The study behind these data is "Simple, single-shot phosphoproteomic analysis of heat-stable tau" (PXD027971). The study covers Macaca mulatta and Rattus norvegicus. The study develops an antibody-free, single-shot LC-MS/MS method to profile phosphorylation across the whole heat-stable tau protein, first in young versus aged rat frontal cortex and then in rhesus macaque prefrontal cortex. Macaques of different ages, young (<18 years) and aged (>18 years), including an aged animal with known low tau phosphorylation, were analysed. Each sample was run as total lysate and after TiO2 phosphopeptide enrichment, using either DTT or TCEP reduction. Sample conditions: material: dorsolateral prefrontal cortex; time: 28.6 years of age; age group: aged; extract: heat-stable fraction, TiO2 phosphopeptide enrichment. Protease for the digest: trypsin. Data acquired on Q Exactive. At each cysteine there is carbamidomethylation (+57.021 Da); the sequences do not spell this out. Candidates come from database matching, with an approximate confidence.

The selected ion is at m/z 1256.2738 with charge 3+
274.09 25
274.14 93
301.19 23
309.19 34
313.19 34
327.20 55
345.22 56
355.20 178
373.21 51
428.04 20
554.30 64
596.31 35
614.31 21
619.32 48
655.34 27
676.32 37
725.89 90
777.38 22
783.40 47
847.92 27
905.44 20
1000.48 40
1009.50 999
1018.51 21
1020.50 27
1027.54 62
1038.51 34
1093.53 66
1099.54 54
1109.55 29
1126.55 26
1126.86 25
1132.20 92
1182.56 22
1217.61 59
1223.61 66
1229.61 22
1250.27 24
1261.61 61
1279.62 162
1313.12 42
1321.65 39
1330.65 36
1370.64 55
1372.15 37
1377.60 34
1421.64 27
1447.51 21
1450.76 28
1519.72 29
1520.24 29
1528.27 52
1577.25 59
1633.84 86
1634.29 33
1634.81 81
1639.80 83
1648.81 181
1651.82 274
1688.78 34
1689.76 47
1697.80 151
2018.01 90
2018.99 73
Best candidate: ATTVPGSPSKTPEEVST(+79.97)PPEEDRLYLQTPTSSER [medium, 75%] or ATTVPGSPSKTPEEVS(+79.97)TPPEEDRLYLQTPTSSER [very low, 10%]
Precursor neutral mass: 3765.800 Da
Peak annotations for the leading candidate:
274.09 25 n/a
274.14 93 b3
301.19 23 n/a
309.19 34 internal KTP-H2O
313.19 34 internal PSK
327.20 55 internal KTP
345.22 56 a4
355.20 178 b4-H2O
373.21 51 b4
428.04 20 n/a
554.30 64 b12-NH3^2
596.31 35 b7-H2O
614.31 21 b7
619.32 48 n/a
655.34 27 n/a
676.32 37 y6
725.89 90 y12^2
777.38 22 y7
783.40 47 y13^2
847.92 27 y14^2
905.44 20 y8
1000.48 40 y17-H2O^2
1009.50 999 y17^2
1018.51 21 y9
1020.50 27 n/a
1027.54 62 b11
1038.51 34 n/a
1093.53 66 n/a
1099.54 54 n/a
1109.55 29 n/a
1126.55 26 n/a
1126.86 25 n/a
1132.20 92 n/a
1182.56 22 n/a
1217.61 59 n/a
1223.61 66 parent-H3PO4^3
1229.61 22 n/a
1250.27 24 parent-H2O^3
1261.61 61 n/a
1279.62 162 n/a
1313.12 42 n/a
1321.65 39 y23-H3PO4^2
1330.65 36 n/a
1370.64 55 y23^2
1372.15 37 y24-H3PO4^2
1377.60 34 n/a
1421.64 27 n/a
1447.51 21 n/a
1450.76 28 y12
1519.72 29 y26-H2O^2
1520.24 29 n/a
1528.27 52 y27-H3PO4^2
1577.25 59 y27^2
1633.84 86 n/a
1634.29 33 n/a
1634.81 81 n/a
1639.80 83 b31-H3PO4^2
1648.81 181 y30-H3PO4^2
1651.82 274 b17-H3PO4
1688.78 34 b31^2
1689.76 47 n/a
1697.80 151 y30^2
2018.01 90 y17
2018.99 73 n/a